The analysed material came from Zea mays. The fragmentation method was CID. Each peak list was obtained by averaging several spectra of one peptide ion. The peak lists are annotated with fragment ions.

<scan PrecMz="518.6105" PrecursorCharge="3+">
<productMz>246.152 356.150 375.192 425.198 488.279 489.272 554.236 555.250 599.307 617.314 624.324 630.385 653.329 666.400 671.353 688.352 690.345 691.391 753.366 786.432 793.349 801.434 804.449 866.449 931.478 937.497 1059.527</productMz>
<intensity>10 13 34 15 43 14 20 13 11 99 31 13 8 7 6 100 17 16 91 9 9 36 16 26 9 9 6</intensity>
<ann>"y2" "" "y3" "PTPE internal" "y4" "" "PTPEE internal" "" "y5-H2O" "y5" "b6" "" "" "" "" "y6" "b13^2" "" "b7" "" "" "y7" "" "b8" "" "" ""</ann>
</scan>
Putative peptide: KAPTPEELAELEAR
Certainty: near certain, 99%
Modifications: none
Molecular formula: C67H112N18O24
Monoisotopic mass: 1552.8097 Da
Cleavages seen: 8 of 13
Order taken from the database: K1-E6